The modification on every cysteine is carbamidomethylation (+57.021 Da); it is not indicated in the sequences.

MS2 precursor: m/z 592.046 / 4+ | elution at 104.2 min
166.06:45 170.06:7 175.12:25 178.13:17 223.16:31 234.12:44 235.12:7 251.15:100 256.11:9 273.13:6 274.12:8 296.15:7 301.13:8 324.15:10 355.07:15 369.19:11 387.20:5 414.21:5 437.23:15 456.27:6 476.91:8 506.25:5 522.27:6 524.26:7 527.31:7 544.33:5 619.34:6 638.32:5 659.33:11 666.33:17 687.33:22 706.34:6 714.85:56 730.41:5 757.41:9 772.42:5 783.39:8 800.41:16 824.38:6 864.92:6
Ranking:
1) LHWSLYHPGASEQEWAAARR (prob. 99%)
Modified residues: none; Chemical formula: C107H153N33O29; Calculated mass: 2364.1512 Da; Share of listed intensity explained: 68%; Protein's organism: Leishmania tarentolae; Precursor neutral mass: 2364.155 Da; Residues the ladder does not order: L1-H2, G9-E14, A16-R19
Ions assigned: 251.15 is b2; 714.85 is y13 2+; 223.16 is a2; 175.12 is y1; 666.33 is y12 2+; 800.41 is b6; 437.23 is b3; 369.19 is internal WSL-H2O; 324.15 is internal HW; 256.11 is internal WS-H2O; 301.13 is internal YH; 274.12 is internal WS; 783.39 is y14 2+; 476.91 is y13 3+; 527.31 is y5-NH3; 524.26 is b4; 296.15 is internal HW-CO; 235.12 is internal HP; 864.92 is y15 2+; 619.34 is b5-H2O; 273.13 is internal YH-CO; 456.27 is y4-NH3; 706.34 is y13-NH3 2+; 730.41 is y6; 506.25 is b4-H2O; 544.33 is y5; 414.21 is internal LYH; 772.42 is a6; 387.20 is internal WSL

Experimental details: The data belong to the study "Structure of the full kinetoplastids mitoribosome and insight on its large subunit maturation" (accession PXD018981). Species in the dataset: Leishmania tarentolae and Trypanosoma cruzi cruzi. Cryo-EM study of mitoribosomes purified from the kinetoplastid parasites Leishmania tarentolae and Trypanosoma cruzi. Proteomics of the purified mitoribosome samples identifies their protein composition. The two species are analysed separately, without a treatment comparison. Protease used: trypsin. MS used: Q Exactive.